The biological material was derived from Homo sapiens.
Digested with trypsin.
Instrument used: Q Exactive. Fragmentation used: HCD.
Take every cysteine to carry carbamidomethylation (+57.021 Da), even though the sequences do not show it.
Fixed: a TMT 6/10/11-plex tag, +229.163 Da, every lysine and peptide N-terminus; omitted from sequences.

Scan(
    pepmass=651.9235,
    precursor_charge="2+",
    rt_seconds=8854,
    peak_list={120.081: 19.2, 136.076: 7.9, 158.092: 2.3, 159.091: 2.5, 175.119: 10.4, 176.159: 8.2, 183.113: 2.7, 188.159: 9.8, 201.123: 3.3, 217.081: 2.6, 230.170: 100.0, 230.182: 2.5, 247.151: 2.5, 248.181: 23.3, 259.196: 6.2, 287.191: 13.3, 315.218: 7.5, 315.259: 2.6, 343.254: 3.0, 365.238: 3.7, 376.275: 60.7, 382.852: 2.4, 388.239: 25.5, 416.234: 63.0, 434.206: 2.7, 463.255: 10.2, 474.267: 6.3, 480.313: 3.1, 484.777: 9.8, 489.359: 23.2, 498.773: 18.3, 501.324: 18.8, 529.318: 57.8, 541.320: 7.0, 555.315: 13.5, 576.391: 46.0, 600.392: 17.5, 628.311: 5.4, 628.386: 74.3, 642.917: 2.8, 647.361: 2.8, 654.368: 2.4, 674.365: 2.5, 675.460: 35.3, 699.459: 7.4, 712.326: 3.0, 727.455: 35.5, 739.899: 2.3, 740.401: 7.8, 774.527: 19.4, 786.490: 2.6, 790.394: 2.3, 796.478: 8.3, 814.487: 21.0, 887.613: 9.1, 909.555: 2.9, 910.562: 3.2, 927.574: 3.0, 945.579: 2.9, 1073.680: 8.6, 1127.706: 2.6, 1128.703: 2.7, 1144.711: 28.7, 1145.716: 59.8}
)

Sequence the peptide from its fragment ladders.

At charge 2+, a precursor m/z of 651.9235 gives a neutral mass of 1301.832 Da.

y fragments, read from the C-terminus, starting with one water and one proton (19.018):
y1 376.275: +357.257 = K(+229.16)
y2 489.359: +113.084 = L/I
y3 576.391: +87.032 = S
y4 675.460: +99.069 = V
y5 774.527: +99.067 = V
y6 887.613: +113.086 = L/I
The whole peptide (MH+) lies 415.23 above the last y ion, matching a gap (could be W, or A + D, or E + G, after taking off the terminal +229.16, in either order)

b series | from N-terminus | start H+ (1.007):
b1 287.191: +286.184 = G with the terminal +229.16
b2 416.234: +129.043 = E
b3 529.318: +113.084 = L/I
b4 628.386: +99.068 = V
b5 727.455: +99.069 = V
b6 814.487: +87.032 = S
b7 927.574: +113.087 = L/I
Remainder from the last b ion to MH+ minus water: 357.26 = K(+229.16)

Spectrum assigned to GELVVSLK (calc. 1301.832 Da). The masses do not tell L from I, so that choice is not read from the ladders.

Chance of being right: 99%
Fragment matches: 183.11 [int(SL-H2O)], 201.12 [int(SL)], 230.17 [intact tag], 259.20 [a1], 287.19 [b1], 376.28 [y1], 388.24 [a2], 416.23 [b2], 489.36 [y2], 501.32 [a3], 529.32 [b3], 576.39 [y3], 600.39 [a4], 628.39 [b4], 642.92 [prec-H2O²⁺], 675.46 [y4], 699.46 [a5], 727.46 [b5], 774.53 [y5], 786.49 [a6], 796.48 [b6-H2O], 814.49 [b6], 887.61 [y6], 909.56 [b7-H2O], 910.56 [b7-H2O+i], 927.57 [b7]